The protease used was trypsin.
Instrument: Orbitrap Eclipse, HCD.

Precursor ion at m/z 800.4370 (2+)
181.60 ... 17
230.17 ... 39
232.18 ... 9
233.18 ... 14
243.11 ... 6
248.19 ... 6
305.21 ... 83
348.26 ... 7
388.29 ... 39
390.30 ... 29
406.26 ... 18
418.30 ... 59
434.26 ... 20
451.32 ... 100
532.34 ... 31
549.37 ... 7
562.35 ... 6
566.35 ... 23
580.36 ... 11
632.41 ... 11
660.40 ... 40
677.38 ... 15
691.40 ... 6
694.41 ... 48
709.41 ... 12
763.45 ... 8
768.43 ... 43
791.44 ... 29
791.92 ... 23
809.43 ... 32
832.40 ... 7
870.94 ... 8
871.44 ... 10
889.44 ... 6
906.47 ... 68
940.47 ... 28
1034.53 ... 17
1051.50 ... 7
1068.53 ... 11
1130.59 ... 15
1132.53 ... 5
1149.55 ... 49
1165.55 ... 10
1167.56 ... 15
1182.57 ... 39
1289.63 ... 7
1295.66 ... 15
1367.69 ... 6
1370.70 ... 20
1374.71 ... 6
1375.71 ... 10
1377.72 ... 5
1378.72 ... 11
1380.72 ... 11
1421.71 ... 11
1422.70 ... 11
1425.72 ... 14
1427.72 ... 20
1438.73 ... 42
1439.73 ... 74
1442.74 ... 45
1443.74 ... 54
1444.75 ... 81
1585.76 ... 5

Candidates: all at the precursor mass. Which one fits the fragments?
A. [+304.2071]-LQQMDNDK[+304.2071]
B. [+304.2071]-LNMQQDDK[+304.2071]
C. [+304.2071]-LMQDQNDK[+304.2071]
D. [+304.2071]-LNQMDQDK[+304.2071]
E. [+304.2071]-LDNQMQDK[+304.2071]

D, [+304.2071]-LNQMDQDK[+304.2071].

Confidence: high
Matched peaks:
  243.11 internal-NQ
  305.21 whole tag
  390.30 a(1)
  418.30 b(1)
  451.32 y(1)
  532.34 b(2)
  566.35 y(2)
  632.41 a(3)
  660.40 b(3)
  677.38 y(3)-NH3
  694.41 y(3)
  763.45 a(4)
  791.44 b(4)
  791.92 parent-NH3++
  809.43 y(4)
  889.44 b(5)-NH3
  906.47 b(5)
  940.47 y(5)
  1034.53 b(6)
  1051.50 y(6)-NH3
  1068.53 y(6)
  1132.53 b(7)-NH3
  1149.55 b(7)
  1165.55 y(7)-NH3
  1182.57 y(7)